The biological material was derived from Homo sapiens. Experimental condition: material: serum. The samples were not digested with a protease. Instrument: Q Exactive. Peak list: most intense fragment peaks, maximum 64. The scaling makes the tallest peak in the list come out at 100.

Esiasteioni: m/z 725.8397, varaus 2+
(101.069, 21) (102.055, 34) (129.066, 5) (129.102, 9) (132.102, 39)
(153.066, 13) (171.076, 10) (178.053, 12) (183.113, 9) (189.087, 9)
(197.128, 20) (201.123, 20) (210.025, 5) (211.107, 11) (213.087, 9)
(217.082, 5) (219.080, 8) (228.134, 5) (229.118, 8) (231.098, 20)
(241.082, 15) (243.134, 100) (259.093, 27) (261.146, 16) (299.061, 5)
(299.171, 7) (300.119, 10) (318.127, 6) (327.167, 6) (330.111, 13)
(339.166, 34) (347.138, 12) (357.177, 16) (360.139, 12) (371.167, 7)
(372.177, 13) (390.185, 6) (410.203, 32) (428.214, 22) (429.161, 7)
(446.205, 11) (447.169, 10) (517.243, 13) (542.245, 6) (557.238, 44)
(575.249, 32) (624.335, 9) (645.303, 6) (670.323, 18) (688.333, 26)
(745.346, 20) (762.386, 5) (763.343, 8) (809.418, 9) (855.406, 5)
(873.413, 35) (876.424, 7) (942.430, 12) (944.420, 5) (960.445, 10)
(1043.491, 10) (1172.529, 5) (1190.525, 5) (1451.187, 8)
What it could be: {"EVQAM[Oxidation]LGQSTEEL": "99%"}
Modifications: oxidation on M5 | Theoretical neutral mass: 1449.6657 Da | Mass error: -0.6 ppm | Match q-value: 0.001 | Protein match: Apolipoprotein E (APOE, P02649) | Residues: 139-151 | Precursor neutral mass: 1449.665 Da | Order taken from the database: E1-V2, G7-Q8
Identified fragments: 132.102 is y1 | 261.146 is y2 | 390.185 is y3 | 763.343 is y7 | 876.424 is y8 | 229.118 is b2 | 357.177 is b3 | 428.214 is b4 | 575.249 is b5 | 688.333 is b6 | 873.413 is b8 | 960.445 is b9 | 1190.525 is b11 | 243.134 is y2-H2O | 372.177 is y3-H2O | 211.107 is b2-H2O | 339.166 is b3-H2O | 410.203 is b4-H2O | 557.238 is b5-H2O | 624.335 is b6-CH4SO | 670.323 is b6-H2O | 809.418 is b8-CH4SO | 855.406 is b8-H2O | 942.430 is b9-H2O | 1043.491 is b10-H2O | 1172.529 is b11-H2O | 102.055 is a1 | 201.123 is a2 | 171.076 is int(ST-H2O) | 189.087 is int(ST) | 213.087 is int(TE-H2O) | 219.080 is int(AM[Oxidation]) | 228.134 is int(VQ) | 231.098 is int(TE) | 241.082 is int(EE-H2O) | 259.093 is int(EE) | 299.171 is int(VQA) | 300.119 is int(STE-H2O) | 318.127 is int(STE) | 347.138 is int(QAM[Oxidation]) | 360.139 is int(TEE) | 446.205 is int(VQAM[Oxidation]) | 447.169 is int(STEE)